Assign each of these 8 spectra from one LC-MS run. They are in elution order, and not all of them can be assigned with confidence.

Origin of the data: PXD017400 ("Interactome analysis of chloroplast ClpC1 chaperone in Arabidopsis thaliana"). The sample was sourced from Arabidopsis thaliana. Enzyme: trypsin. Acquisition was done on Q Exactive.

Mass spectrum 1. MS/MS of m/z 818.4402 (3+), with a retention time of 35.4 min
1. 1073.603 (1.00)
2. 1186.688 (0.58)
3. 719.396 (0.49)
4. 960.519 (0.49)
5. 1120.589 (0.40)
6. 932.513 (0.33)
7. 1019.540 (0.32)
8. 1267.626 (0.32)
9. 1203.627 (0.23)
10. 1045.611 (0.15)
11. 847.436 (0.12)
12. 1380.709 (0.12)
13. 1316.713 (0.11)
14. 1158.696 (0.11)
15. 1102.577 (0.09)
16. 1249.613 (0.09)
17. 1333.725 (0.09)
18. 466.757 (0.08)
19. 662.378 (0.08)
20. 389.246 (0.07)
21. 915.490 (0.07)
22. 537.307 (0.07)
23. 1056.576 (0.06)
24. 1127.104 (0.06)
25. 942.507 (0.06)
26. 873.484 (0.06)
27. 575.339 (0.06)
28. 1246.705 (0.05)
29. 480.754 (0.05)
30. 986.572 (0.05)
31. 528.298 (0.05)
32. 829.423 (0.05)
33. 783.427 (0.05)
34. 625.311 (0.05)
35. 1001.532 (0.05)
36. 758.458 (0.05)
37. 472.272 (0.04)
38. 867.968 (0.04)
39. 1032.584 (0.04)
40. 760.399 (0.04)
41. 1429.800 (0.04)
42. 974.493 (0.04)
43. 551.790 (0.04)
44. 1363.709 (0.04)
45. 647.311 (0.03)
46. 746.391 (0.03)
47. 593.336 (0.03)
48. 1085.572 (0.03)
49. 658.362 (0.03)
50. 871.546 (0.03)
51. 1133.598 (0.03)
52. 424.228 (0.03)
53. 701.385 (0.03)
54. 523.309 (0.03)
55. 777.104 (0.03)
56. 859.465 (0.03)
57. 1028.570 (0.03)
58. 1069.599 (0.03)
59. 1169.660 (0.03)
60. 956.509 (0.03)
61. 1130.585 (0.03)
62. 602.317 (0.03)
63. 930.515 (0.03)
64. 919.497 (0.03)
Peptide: TVDFKNTLLIM[Carbamidomethyl]TSNVGSSVIEK
Match confidence: leaning
Not ruled out: none in contention
Assignments:
389.246 → y3
466.757 → y9++
551.790 → y11-H2O++
575.339 → y5
658.362 → b11-H2O++
662.378 → y6
701.385 → y7-H2O
719.396 → y7
859.465 → b15-NH3++
867.968 → b15++
915.490 → y9-NH3
919.497 → b8
932.513 → y9
974.493 → b18-H2O++
1001.532 → y10-H2O
1019.540 → y10
1032.584 → b9
1069.599 → y19++
1102.577 → y11-H2O
1120.589 → y11
1127.104 → y20++
1316.713 → b11-NH3
1333.725 → b11

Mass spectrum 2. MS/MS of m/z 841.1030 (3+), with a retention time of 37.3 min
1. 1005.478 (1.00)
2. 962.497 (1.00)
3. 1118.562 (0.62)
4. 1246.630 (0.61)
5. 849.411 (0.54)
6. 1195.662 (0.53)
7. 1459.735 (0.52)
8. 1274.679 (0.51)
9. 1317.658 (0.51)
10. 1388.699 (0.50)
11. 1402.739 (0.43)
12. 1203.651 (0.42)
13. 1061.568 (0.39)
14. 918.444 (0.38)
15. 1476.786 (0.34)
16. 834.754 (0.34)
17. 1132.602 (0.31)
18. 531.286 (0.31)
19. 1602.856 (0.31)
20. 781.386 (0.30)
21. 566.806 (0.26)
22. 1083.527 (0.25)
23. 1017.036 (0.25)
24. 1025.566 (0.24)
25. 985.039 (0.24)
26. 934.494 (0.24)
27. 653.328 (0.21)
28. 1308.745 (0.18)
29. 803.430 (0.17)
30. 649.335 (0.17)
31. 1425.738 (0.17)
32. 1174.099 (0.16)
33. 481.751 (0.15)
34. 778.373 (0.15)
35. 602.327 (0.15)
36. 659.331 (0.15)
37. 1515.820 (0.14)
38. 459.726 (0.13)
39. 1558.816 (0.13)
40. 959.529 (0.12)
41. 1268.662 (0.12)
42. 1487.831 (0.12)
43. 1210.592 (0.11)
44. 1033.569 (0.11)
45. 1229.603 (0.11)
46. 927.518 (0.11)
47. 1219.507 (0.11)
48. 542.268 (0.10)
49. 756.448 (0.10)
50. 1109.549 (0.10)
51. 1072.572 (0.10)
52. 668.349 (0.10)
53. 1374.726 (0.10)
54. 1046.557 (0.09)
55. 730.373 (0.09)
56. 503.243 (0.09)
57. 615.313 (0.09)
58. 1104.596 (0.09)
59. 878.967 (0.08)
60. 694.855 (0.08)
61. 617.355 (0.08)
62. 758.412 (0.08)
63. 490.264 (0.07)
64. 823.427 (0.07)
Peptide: LRYTDEALVAAAQLSHQYISDR selected as M+1
Match confidence: confident
Not ruled out: none in contention
PTMs: none; Formula: C110H174N32O36; Residues the ladder does not order: L1-D5, S20-R22
Assignments:
459.726 → y7++
481.751 → b8++
490.264 → y4
503.243 → y8++
531.286 → b9++
566.806 → b10++
602.327 → b11++
649.335 → b5
653.328 → y5
659.331 → y11++
694.855 → y12++
730.373 → y13++
758.412 → b14++
778.373 → b6
781.386 → y6
849.411 → b7
918.444 → y7
934.494 → b17++
962.497 → b8
1005.478 → y8
1033.569 → a9
1061.568 → b9
1072.572 → b19++
1118.562 → y9
1132.602 → b10
1203.651 → b11
1229.603 → y10-NH3
1246.630 → y10
1274.679 → b12
1317.658 → y11
1388.699 → y12
1402.739 → b13
1459.735 → y13
1487.831 → a14
1515.820 → b14
1558.816 → y14
1602.856 → b15

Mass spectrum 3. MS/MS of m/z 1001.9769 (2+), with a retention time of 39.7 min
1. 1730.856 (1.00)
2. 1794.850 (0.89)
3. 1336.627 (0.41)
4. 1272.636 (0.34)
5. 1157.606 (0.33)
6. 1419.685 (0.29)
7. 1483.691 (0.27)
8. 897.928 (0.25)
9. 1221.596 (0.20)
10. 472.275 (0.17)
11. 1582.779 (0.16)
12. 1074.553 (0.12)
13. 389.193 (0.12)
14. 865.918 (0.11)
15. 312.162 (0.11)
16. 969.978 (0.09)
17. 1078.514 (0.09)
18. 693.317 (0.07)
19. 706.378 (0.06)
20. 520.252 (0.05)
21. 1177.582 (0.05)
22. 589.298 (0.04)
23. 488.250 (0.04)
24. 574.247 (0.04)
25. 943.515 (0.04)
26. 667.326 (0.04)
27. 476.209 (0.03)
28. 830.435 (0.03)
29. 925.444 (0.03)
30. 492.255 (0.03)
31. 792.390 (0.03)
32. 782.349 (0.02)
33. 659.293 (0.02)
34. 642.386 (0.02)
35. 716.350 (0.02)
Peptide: AHPDVFN[Deamidated]M[Oxidation]MLQILEDGR
Match confidence: leaning
Not ruled out: AHPDVFN[Deamidated]MM[Oxidation]LQILEDGR - doubtful
The peaks do not settle the modification site.
Assignments (top candidate):
476.209 → y4
492.255 → a5
520.252 → b5
574.247 → internal PDVFN[Deamidated]
589.298 → y5
667.326 → b6
782.349 → b7
830.435 → y7
897.928 → y15++
943.515 → y8
969.978 → p-CH4SO++
1074.553 → y9
1157.606 → y10-CH4SO
1221.596 → y10
1336.627 → y11
1483.691 → y12
1582.779 → y13
1794.850 → y15

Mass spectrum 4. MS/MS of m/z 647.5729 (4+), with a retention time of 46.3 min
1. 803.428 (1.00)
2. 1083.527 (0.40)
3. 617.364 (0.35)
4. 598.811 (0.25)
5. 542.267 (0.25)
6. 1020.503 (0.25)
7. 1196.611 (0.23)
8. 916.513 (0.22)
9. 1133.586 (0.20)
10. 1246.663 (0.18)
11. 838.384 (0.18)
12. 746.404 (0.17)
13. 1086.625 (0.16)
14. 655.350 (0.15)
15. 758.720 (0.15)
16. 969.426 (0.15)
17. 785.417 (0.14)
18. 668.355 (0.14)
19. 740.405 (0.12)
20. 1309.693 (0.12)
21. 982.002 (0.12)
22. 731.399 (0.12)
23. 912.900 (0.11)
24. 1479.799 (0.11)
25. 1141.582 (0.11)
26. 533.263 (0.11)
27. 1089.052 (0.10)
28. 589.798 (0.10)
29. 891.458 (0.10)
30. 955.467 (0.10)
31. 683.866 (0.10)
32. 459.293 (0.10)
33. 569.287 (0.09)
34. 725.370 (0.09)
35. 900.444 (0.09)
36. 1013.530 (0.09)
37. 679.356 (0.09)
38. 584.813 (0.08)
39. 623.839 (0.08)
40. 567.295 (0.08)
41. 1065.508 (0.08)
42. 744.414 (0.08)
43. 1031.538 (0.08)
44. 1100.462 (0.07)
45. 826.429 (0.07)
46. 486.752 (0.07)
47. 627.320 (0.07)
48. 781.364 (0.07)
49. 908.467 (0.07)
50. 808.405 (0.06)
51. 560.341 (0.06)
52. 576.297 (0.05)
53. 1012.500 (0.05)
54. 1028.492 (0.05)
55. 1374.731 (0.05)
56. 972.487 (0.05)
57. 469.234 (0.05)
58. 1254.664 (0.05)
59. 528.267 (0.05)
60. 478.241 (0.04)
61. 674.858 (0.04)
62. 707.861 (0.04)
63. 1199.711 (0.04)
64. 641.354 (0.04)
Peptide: AH[Carbamidomethyl]PDVFNMMLQILEDGRLTDSK
Match confidence: doubtful
Not ruled out: AHPD[Carbamidomethyl]VFNMMLQILEDGRLTDSK - doubtful; [Carbamidomethyl]-AHPDVFNMMLQILEDGRLTDSK - doubtful; AHPDVFNM[Carbamidomethyl]MLQILEDGRLTDSK - doubtful
The peaks do not settle the modification site.
Assignments (top candidate):
567.295 → y10++
623.839 → y11++
679.356 → y12-NH3++
744.414 → y13++
838.384 → b7
891.458 → y8
969.426 → b8
1020.503 → y9
1100.462 → b9
1133.586 → y10
1246.663 → y11
1374.731 → y12

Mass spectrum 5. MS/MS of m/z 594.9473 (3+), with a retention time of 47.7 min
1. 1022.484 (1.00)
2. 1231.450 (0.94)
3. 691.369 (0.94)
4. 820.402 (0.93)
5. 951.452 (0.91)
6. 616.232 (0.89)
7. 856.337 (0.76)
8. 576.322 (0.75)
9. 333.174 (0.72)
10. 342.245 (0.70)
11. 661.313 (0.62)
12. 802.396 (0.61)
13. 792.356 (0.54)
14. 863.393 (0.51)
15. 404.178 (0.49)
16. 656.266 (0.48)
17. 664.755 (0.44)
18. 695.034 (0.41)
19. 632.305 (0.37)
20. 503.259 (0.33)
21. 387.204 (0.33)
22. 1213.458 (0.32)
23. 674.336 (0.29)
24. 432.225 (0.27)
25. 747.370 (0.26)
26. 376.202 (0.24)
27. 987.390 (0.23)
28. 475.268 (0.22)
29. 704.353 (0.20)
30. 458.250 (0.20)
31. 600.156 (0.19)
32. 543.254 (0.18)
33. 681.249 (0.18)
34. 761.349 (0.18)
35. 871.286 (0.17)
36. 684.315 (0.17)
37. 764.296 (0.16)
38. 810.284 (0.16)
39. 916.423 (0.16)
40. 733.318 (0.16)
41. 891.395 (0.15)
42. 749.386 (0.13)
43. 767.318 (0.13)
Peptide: VGGFAAEEAMEDPIPIL, carrying an aluminium ion in place of three protons (+23.958 Da) at an undetermined site
Match confidence: fairly confident
Not ruled out: none in contention
Assignments:
342.245 → y3
432.225 → b5
475.268 → a6
503.259 → b6
632.305 → b7
691.369 → y6
761.349 → b8
802.396 → y7-H2O
820.402 → y7
951.452 → y8
1022.484 → y9
1213.458 → b12-H2O
1231.450 → b12

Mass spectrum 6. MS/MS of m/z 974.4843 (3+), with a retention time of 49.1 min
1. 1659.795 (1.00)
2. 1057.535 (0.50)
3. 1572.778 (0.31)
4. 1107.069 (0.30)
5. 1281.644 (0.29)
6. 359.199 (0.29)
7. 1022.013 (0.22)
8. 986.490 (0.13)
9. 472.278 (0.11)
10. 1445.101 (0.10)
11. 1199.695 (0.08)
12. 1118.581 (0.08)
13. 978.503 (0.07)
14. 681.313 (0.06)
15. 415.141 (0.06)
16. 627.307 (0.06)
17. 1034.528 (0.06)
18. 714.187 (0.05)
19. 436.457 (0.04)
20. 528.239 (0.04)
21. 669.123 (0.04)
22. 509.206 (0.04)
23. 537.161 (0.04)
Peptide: YTDESLVAAAQLSYQYIS[Formyl]DRFLPDK
Match confidence: doubtful
Not ruled out: none in contention
Assignments:
359.199 → y3
472.278 → y4
986.490 → y16++
1022.013 → y17++
1057.535 → y18++
1107.069 → y19++
1118.581 → y9
1281.644 → y10
1572.778 → y12
1659.795 → y13

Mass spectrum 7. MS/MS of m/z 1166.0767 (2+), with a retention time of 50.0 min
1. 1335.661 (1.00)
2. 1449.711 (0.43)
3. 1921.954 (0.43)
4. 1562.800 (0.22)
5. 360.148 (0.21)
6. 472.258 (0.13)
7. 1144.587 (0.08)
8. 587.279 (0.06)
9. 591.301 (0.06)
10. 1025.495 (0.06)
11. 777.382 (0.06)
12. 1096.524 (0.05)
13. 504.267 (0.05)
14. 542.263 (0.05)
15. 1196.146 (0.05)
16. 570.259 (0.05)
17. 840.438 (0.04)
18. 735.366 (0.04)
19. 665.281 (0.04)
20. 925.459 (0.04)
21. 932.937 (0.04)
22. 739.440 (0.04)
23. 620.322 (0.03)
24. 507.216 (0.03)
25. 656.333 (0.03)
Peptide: VYFPDFLNPAAATFWSN[Deamidated]EIK
Match confidence: fairly confident
Not ruled out: none in contention
PTMs: deamidation on N17; Formula: C113H155N23O31; Residues the ladder does not order: V1-F3, P4-F6, P9-A11, T13-F14, N17-K20
Assignments:
472.258 → internal FLNP
504.267 → y4
591.301 → y5
777.382 → y6
1025.495 → y8
1096.524 → y9
1335.661 → y12
1449.711 → y13
1562.800 → y14
1921.954 → y17

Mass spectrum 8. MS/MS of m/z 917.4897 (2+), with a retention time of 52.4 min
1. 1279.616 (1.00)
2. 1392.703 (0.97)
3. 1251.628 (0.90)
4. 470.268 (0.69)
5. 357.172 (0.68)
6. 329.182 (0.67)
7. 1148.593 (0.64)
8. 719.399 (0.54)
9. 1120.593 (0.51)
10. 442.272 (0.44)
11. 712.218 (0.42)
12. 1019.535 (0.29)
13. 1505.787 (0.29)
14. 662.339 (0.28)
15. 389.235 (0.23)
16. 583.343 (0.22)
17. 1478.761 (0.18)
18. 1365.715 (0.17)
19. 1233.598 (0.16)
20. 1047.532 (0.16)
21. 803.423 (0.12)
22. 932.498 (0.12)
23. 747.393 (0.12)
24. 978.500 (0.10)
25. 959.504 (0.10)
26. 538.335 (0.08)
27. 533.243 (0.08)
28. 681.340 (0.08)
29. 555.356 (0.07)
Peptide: NTLLIMTS[Formyl]NVGSSVIEK
Match confidence: tentative
Not ruled out: NTLLIMT[Formyl]SNVGSSVIEK - doubtful
The peaks do not settle the modification site.
Assignments (top candidate):
329.182 → b3
389.235 → y3
442.272 → b4
555.356 → b5
719.399 → y7
932.498 → y9
1047.532 → y10
1148.593 → y11
1279.616 → y12
1392.703 → y13
1505.787 → y14